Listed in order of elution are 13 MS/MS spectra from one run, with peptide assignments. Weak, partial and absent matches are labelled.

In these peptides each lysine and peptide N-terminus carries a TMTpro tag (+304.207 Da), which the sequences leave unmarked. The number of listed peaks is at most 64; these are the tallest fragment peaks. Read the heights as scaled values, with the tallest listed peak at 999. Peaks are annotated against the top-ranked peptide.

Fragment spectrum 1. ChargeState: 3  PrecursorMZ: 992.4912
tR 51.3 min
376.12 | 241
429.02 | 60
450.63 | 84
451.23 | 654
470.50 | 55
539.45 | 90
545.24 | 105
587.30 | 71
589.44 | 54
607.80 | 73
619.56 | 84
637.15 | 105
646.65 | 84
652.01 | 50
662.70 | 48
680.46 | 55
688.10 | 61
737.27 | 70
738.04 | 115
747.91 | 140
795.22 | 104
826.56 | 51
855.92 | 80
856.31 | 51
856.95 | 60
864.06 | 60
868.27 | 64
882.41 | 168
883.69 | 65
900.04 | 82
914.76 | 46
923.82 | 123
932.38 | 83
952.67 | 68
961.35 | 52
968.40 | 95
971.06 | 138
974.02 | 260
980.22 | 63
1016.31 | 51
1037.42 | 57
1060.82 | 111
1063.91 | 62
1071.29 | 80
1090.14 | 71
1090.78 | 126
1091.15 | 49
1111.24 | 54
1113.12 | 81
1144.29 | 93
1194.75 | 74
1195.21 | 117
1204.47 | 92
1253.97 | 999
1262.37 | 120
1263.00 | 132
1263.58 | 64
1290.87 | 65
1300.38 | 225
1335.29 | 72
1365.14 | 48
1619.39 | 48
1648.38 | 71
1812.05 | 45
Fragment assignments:
- 451.23: y1 +K
- 882.41: y6
- 737.27: y11++
- 1016.31: y18++
- 1144.29: y21++ +PAS
- 1300.38: y24++ +PNT
- 376.12: b1 +A
- 587.30: b3 +PN
- 856.31: b6 +TPA
- 868.27: b16++
- 932.38: b17++ +Q
- 1090.78: b20++ +TQS
- 1263.00: b24++
- 974.02: b18-H2O++
- 1253.97: b24-H2O++
- 923.82: b17-H2O++ or b17-NH3++
- 1204.47: b23-H2O++ or b23-NH3++
Top candidate: APNTPASGANGDGSM[Oxidation]SQTQSGSTVK with an M+1 precursor, leaning, 80%

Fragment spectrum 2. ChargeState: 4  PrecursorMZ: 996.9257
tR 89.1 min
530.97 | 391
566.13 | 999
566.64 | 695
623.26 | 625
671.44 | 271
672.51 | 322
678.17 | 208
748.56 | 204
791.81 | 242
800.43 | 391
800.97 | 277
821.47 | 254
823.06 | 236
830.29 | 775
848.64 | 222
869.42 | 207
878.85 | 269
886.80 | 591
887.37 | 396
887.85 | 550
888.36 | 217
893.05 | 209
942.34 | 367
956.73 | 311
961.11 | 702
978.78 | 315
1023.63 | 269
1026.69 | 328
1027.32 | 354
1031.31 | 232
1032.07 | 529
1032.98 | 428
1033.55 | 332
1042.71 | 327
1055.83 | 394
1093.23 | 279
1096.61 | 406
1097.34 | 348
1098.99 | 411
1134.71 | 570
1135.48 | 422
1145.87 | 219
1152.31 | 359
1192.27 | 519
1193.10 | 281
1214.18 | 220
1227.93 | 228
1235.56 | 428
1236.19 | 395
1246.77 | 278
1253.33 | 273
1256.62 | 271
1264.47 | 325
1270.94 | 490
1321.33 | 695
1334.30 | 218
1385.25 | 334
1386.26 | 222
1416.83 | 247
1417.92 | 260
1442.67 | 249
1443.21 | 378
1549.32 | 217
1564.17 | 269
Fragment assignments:
- 530.97: y4
- 830.29: y7 +GNQ
- 887.37: y8 +G
- 961.11: y18++
- 1042.71: y19++ +Y
- 1192.27: y23++
- 1235.56: y24++ +S
- 1321.33: y26++ +GN
- 1442.67: y28++ +NE
- 678.17: b5
- 800.97: b15++
- 1032.07: b20++
- 869.42: y8-H2O
- 1096.61: b21-H2O++
Top candidate: N[Deamidated]GGGSGSGGYNEGNSGGGQYFGGGQNDNPFGGNQNNQR with an M+2 precursor, doubtful, 25%; NGGGSGSGGYNEGNSGGGQYFGGGQN[Deamidated]DNPFGGNQNNQR with an M+2 precursor, doubtful, 25%; NGGGSGSGGYNEGNSGGGQYFGGGQNDN[Deamidated]PFGGNQNNQR with an M+2 precursor, doubtful, 20%; NGGGSGSGGYNEGN[Deamidated]SGGGQYFGGGQNDNPFGGNQNNQR with an M+2 precursor, doubtful, 5%

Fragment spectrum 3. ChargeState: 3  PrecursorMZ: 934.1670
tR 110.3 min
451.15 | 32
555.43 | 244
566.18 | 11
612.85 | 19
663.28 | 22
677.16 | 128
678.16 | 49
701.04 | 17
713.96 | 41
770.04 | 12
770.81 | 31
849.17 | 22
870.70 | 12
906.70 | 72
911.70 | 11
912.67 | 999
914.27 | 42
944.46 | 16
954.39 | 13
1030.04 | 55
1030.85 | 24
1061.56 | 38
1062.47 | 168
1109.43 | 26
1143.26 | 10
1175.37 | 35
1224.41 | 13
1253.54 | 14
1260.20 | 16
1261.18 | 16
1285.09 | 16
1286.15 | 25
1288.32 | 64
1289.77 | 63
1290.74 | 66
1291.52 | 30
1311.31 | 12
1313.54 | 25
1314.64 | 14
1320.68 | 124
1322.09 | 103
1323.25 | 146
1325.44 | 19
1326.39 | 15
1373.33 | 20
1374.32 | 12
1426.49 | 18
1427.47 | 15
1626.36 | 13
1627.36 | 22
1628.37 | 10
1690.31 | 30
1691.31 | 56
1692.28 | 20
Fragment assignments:
- 451.15: y1 +K
- 677.16: y3 +PE
- 1109.43: y4 +K
- 555.43: y4++
- 663.28: y6++ +TD
- 713.96: y7++ +T
- 770.81: y8++ +I
- 1062.47: b14++
- 1175.37: b16++ +PE
Top candidate: GM[Oxidation]TTSDFAEITTDKPEK with an M+1 precursor, confident, 99%
Theoretical neutral mass: 2798.4830 Da
Bonds covered: 6 of 16
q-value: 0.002
Order not fixed by the main ion series: G1-E9, T12-D13, P15-E16

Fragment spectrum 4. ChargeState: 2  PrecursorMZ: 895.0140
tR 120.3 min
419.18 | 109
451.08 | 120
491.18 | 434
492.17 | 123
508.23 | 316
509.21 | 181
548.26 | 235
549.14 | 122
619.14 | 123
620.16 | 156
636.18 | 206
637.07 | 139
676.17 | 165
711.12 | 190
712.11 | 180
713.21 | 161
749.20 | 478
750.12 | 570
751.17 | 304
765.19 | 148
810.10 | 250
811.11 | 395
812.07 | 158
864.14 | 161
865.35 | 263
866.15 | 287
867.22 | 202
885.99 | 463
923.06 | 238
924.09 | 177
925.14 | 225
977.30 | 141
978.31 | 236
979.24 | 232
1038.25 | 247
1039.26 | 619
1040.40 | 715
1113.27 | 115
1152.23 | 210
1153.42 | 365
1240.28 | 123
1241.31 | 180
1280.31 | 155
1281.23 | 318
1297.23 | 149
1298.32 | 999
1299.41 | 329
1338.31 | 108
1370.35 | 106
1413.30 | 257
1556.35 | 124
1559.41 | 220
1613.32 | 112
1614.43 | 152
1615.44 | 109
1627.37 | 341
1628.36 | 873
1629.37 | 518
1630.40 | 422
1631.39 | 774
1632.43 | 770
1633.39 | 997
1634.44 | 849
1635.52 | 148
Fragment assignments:
- 451.08: y1 +K
- 508.23: y2 +G
- 636.18: y3 +Q
- 749.20: y4 +I
- 864.14: y5 +D
- 977.30: y6 +L
- 620.16: y8++ +YV
- 419.18: b1 +N
- 548.26: b2 +E
- 711.12: b3 +Y
- 810.10: b4 +V
- 1038.25: b6 +LD
- 619.14: y3-NH3
Top candidate: NEYVLDIQGK with an M+2 precursor, fairly confident, 95%
Theoretical neutral mass: 1786.0122 Da
Bonds covered: 9 of 9
Order not fixed by the main ion series: none

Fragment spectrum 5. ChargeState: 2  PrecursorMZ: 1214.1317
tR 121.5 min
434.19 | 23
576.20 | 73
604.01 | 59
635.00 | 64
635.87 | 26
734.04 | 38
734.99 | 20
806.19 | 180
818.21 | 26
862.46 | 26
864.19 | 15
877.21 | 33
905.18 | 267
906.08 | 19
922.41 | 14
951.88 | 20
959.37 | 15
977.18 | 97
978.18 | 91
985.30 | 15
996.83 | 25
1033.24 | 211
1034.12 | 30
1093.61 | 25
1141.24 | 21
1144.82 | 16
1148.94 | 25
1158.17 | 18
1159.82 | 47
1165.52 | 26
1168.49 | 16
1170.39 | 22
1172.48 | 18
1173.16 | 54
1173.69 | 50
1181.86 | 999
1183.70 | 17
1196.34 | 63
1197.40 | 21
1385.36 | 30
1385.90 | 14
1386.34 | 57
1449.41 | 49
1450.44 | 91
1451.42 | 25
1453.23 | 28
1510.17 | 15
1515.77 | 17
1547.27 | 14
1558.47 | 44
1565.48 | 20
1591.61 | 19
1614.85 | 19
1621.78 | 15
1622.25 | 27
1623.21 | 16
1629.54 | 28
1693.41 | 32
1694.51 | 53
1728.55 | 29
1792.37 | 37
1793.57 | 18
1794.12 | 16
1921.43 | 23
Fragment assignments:
- 818.21: y7
- 1449.41: y14
- 635.00: b3 +TND
- 734.04: b4 +V
- 977.18: b7 +AGD
- 635.87: b3 isotope
- 734.99: b4 isotope
Top candidate: TNDVAGDGTTTATVLAQAM[Oxidation]IR with an M+1 precursor, leaning, 65%

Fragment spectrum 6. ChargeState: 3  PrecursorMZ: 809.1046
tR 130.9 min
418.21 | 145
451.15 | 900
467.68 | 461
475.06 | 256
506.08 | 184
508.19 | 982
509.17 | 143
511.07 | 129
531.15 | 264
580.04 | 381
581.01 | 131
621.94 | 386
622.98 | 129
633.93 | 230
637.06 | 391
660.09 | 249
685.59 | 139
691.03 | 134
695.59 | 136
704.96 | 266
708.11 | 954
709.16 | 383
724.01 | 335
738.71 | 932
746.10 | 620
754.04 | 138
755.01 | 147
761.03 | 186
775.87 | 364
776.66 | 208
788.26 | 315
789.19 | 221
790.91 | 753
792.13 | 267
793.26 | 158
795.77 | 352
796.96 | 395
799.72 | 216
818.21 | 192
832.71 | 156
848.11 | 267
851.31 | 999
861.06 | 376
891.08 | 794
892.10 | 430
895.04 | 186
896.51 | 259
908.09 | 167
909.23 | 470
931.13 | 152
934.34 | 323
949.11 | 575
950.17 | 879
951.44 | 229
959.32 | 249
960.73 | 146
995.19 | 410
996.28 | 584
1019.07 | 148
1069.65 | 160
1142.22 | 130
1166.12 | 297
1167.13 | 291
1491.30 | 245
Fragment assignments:
- 451.15: y1 +K
- 508.19: y2 +G
- 637.06: y3 +E
- 724.01: y4 +S
- 934.34: y6 +PL
- 467.68: y6++
- 511.07: y7++ +S
- 738.71: y11++
- 832.71: y13++ +ST
- 418.21: b1 +L
- 660.09: b3 +EI
- 848.11: b5 +TS
- 746.10: b11++
- 851.31: b13++ +PL
- 895.04: b14++ +S
- 959.32: b15++ +E
- 509.17: y2 isotope
Top candidate: LEITSTPN[Deamidated]QDSPLSEGK, tentative, 60%; LEITSTPNQ[Deamidated]DSPLSEGK, doubtful, 25%

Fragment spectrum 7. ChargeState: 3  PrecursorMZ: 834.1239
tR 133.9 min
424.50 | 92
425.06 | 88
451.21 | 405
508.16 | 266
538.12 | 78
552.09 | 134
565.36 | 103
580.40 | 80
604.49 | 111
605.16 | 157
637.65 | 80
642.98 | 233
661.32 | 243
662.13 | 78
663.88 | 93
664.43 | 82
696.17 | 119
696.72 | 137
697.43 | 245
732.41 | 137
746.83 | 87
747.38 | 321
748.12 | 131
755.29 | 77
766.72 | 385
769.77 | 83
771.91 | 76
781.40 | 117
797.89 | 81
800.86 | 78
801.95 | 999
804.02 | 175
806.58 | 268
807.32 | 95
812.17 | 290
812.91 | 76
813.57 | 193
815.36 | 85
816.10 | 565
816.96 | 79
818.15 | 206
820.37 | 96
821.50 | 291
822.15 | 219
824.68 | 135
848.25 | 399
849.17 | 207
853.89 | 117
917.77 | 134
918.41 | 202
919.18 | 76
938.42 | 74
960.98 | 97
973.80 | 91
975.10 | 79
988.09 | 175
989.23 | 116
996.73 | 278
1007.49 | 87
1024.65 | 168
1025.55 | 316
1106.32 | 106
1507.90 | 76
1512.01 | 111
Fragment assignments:
- 451.21: y1 +K
- 508.16: y2 +G
- 664.43: y4 +GV
- 848.25: y6 +PS
- 824.68: y15++
- 661.32: b10++
- 696.72: b11++ +A
- 747.38: b12++ +T
- 918.41: b16++
- 996.73: b18++ +GV
- 766.72: b13-H2O++
- 849.17: y6 isotope
Top candidate: GM[Oxidation]TLEAGDIIATGTPSGVGK with an M+1 precursor, leaning, 80%

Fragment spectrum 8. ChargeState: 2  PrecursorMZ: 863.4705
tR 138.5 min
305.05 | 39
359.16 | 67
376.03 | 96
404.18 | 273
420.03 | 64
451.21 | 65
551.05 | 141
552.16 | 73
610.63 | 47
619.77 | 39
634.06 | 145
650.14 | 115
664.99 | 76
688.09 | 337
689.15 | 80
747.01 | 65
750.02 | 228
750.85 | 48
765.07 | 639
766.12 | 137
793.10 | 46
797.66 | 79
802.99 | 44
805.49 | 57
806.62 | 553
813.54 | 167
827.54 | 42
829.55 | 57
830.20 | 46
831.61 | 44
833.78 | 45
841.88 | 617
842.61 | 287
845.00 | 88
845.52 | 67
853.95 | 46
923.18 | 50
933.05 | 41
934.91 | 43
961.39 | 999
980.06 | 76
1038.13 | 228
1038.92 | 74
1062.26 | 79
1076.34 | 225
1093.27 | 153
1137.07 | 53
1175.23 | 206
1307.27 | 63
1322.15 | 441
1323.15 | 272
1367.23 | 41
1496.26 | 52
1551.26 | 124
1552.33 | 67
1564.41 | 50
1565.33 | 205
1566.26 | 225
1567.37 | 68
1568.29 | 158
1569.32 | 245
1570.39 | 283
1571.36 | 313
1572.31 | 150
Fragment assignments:
- 359.16: y3 +AIR
- 688.09: y6 +VTE
- 802.99: y7 +D
- 961.39: y9 +GT
- 1076.34: y10 +N[Deamidated]
- 1175.23: y11 +V
- 404.18: b1 +V
- 551.05: b2 +F
- 650.14: b3 +V
- 765.07: b4 +N[Deamidated]
- 923.18: b6 +GT
- 1038.13: b7 +D
- 1367.23: b10 +VTE
- 747.01: b4-H2O
- 376.03: a1
- 689.15: y6 isotope
- 766.12: b4 isotope
Top candidate: VFVN[Deamidated]GTDVTEAIR, confident, 98%
Theoretical neutral mass: 1724.9270 Da
Bonds covered: 7 of 12
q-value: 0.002
Order not fixed by the main ion series: G5-T6, V8-E10, A11-R13

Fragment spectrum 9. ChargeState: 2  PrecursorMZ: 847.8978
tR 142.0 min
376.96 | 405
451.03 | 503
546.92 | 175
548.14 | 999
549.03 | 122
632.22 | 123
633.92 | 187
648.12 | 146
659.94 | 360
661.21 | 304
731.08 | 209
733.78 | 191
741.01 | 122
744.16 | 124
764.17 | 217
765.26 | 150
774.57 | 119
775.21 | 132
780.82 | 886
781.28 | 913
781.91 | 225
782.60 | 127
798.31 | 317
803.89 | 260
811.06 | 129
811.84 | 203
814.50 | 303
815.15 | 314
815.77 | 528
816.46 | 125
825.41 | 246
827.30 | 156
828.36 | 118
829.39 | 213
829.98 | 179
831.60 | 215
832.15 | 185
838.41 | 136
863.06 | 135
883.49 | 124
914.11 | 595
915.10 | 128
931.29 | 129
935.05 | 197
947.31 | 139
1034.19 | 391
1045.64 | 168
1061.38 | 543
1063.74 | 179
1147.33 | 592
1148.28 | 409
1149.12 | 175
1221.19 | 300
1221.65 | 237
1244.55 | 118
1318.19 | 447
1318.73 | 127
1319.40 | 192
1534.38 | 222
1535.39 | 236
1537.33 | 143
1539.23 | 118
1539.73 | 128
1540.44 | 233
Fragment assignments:
- 376.96: y3 +NED
- 546.92: y5 +GL
- 633.92: y6 +S
- 781.28: y7 +F
- 815.15: b4
- 914.11: b5 +V
- 1061.38: b6 +F
- 764.17: y7-NH3
- 915.10: b5 isotope
Top candidate: M[Oxidation]YAEVFSGLNED, tentative, 40%

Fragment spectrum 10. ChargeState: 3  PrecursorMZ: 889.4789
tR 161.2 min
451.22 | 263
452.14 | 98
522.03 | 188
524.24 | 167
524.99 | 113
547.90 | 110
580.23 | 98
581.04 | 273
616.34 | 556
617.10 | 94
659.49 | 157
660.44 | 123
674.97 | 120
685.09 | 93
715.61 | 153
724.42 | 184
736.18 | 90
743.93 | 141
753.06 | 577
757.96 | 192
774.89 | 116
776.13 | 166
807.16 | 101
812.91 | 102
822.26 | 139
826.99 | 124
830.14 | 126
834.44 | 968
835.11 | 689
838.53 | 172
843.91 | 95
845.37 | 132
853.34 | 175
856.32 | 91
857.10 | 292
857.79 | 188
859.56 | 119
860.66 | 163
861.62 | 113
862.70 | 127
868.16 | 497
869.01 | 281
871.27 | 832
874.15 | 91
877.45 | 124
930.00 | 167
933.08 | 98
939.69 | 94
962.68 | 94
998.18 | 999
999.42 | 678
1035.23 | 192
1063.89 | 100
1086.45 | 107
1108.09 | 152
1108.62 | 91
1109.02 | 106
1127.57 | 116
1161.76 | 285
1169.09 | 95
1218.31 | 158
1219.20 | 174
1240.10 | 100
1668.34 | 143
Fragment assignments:
- 451.22: y1 +K
- 522.03: y2 +A
- 685.09: y3 +Y
- 998.18: y6 +PES
- 1218.31: y8 +GY
- 859.56: y13++
- 616.34: b10++
- 724.42: b12++ +SE
- 834.44: b14++ +GY
- 1108.09: b19++
- 753.06: b13++ or y11++
- 452.14: y1 isotope
Top candidate: DTAAVSVVLASEGYPESYAK with an M+1 precursor, fairly confident, 90%
Theoretical neutral mass: 2664.4144 Da
Bonds covered: 7 of 19
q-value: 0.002
Order not fixed by the main ion series: D1-V7, V8-A10, S11-E12, G13-Y14, P15-S17

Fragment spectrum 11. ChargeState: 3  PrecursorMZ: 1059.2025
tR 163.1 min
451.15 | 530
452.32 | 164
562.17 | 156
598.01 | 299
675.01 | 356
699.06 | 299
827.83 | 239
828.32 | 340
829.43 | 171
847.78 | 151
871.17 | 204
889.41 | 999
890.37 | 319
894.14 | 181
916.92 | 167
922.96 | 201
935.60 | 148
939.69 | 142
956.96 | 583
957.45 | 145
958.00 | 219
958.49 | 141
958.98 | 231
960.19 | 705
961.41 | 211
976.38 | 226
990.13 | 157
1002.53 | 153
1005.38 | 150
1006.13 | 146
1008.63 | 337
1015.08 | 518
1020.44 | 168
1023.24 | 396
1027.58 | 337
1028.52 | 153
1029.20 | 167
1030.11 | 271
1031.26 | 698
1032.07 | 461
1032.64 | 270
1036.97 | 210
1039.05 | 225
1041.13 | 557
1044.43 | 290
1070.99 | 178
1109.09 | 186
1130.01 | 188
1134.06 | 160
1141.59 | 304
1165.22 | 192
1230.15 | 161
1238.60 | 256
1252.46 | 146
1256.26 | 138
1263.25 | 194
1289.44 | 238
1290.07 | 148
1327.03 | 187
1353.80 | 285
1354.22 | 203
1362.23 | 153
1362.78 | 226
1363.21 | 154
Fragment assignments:
- 451.15: y1 +K
- 598.01: y2 +M[Oxidation]
- 699.06: y3 +T
- 828.32: y4 +E
- 957.45: y5 +E
- 1141.59: y7 +AL
- 956.96: y14++
- 562.17: b3 +GAE
- 675.01: b4 +I
- 889.41: b6 +TI
- 976.38: b7 +S
- 960.19: b17++
- 1008.63: b18-H2O++
- 1362.78: b24++ or y23-H2O++
- 452.32: y1 isotope
- 829.43: y4 isotope
- 890.37: b6 isotope
Top candidate: GAEITISASGADENDALNALEETM[Oxidation]K with an M+1 precursor, confident, 98%
Theoretical neutral mass: 3173.5895 Da
Bonds covered: 12 of 24
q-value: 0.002
Order not fixed by the main ion series: G1-E3, T5-I6, A8-A11, D12-L17, A19-L20

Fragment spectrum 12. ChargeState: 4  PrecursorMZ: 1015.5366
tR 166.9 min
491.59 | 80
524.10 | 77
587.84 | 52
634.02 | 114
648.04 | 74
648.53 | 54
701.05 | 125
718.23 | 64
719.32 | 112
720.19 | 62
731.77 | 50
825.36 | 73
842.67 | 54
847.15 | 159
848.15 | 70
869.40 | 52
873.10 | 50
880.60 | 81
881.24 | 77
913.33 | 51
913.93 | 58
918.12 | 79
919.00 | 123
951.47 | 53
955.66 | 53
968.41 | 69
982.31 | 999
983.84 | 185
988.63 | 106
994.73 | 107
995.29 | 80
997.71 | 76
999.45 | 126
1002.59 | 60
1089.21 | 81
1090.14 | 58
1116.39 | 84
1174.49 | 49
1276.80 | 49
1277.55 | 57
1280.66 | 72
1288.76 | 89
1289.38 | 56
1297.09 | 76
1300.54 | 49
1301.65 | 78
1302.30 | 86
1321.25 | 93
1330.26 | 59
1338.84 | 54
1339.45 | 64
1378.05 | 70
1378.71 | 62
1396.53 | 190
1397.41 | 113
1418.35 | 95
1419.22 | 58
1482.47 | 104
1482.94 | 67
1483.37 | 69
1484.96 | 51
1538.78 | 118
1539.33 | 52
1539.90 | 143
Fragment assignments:
- 587.84: y4
- 701.05: y5 +I
- 982.31: y8 +PLA
- 491.59: y8++
- 634.02: y11++ +GDI
- 1321.25: y21++
- 1378.71: y22++ +D
- 648.04: b3 +TEL
- 719.32: b4 +A
- 847.15: b5 +Q
- 1089.21: b7 +LE
- 1418.35: b10 +TLD
- 1116.39: b15++
- 1288.76: b18++ +NET
- 1396.53: b20++ +TN[Deamidated]
- 1482.47: b22++ +GD
- 1539.33: b23++ +I
- 720.19: b4 isotope
- 848.15: b5 isotope
- 1090.14: b7 isotope
- 1419.22: b10 isotope
Top candidate: TELAQLETLDNGKPINETTN[Deamidated]GDIPLAIEHM[Oxidation]R, doubtful, 35%; TELAQLETLDNGKPINETTNGDIPLAIEHM[Oxidation]R with an M+1 precursor, doubtful, 35%; TELAQLETLDN[Deamidated]GKPINETTNGDIPLAIEHM[Oxidation]R, doubtful, 25%

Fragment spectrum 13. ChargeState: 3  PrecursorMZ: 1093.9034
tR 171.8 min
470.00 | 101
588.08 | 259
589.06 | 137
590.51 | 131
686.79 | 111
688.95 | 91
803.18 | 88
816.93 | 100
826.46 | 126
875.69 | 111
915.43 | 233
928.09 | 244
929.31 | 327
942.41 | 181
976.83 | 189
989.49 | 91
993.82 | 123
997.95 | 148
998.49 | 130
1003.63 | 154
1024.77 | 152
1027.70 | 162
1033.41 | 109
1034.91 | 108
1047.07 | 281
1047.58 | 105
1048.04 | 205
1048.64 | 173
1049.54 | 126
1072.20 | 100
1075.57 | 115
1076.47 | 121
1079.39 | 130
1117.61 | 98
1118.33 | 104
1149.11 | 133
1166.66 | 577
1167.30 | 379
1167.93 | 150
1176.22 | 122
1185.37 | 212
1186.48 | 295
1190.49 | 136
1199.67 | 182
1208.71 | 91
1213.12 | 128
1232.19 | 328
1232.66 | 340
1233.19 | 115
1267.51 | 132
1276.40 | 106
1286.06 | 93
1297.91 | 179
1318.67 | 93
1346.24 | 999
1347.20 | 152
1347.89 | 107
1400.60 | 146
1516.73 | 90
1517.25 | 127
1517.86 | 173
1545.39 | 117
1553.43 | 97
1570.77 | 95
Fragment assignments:
- 588.08: y6
- 1185.37: y12
- 1079.39: b6
- 1047.07: b15++
- 1075.57: b16++ +G
- 1232.19: b19++ +TVI
- 1516.73: b25++
- 1190.49: b7-NH3
- 1276.40: b8-H2O
- 1166.66: b18-H2O++
Top candidate: QQIQNYQSDIEVQDVGTVIQVGDGIAR with an M+2 precursor, tentative, 50%

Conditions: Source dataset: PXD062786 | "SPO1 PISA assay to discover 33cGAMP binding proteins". The sample was taken from Bacillus phage SPO1. Sample conditions: material: phage-infected cell lysate; extract: soluble protein after heat treatment (PISA); multiplexed conditions: buffer control, 3′3′-cGAMP 200 µM, 3′3′-cGG 200 µM; heat gradient 48–58 °C. Proteins were proteolysed with trypsin. The instrument was Orbitrap Eclipse, and the fragmentation method was CID. Low-resolution MS/MS; allow 0.5 m/z on fragment masses.